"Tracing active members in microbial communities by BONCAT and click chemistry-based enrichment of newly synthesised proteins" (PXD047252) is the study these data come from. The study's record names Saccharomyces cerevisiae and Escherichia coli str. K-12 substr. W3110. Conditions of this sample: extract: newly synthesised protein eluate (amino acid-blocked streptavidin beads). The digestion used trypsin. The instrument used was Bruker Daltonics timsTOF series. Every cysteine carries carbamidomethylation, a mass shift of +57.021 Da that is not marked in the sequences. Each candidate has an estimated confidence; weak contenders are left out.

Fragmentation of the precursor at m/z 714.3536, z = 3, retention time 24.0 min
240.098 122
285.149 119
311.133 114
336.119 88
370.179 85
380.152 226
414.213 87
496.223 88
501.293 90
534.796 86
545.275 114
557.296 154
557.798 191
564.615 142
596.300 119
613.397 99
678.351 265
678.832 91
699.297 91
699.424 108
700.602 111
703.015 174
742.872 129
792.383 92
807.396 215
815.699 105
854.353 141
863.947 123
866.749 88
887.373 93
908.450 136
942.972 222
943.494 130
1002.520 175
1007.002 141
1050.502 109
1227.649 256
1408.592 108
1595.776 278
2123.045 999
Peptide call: QQASLEEQNN[Deamidated]DALSPAIRR [0.65] or QQASLEEQN[Deamidated]NDALSPAIRR [0.25]
Species: Escherichia coli; Precursor neutral mass: 2140.039 Da
Peaks accounted for, assuming the first: y6 699.424 | y10++ 557.296 | y11 1227.649 | y12++ 678.351 | y13++ 742.872 | y14++ 807.396 | y15++ 863.947 | y17++ 942.972 | y18++ 1007.002 | y14-H2O 1595.776 | b2-NH3 240.098 | b3-NH3 311.133 | y10++ isotope 557.798